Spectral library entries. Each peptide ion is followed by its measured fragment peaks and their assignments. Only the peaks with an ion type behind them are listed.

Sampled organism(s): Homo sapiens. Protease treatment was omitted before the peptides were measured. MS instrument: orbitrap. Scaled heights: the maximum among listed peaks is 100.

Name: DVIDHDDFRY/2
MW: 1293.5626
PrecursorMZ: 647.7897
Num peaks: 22
110.072 24 Imm-H
120.081 12 Imm-F
136.076 27 Imm-Y
187.108 98 a2
215.103 50 b2
253.093 8 int(DH)
310.176 2 b3-18
328.189 3 b3
366.177 4 int(IDH)
368.119 10 int(DHD)
426.683 16 y6(2+)
483.146 7 int(DHDD)
485.249 91 y3
557.248 3 b9(2+)
580.272 3 b5
600.274 12 y4
695.310 3 b6
715.307 33 y5
810.327 14 b7
852.364 53 y6
967.393 100 y7
1080.469 44 y8
Certainty: 99%

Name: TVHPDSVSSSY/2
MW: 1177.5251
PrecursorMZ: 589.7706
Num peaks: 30
110.072 27 Imm-H
136.076 53 Imm-Y
147.077 7 int(SS-28)
157.061 8 int(SS-18)
159.113 5 int(SV-28)
173.129 4 a2
175.072 10 int(SS)
182.082 100 y1
183.114 2 b2-18
187.108 3 int(SV)
201.124 6 b2
235.120 4 int(HP)
251.103 14 y2-18
269.114 46 y2
300.121 2 int(PDS)
320.174 8 b3-18
338.182 57 b3
399.191 3 int(PDSV)
550.265 5 b5
619.288 9 b6-18
637.295 13 b6
708.370 2 a7
718.354 22 b7-18
736.366 22 b7
805.378 18 b8-18
823.396 10 b8
892.422 17 b9-18
910.426 3 b9
979.452 9 b10-18
997.469 3 b10
Certainty: 99%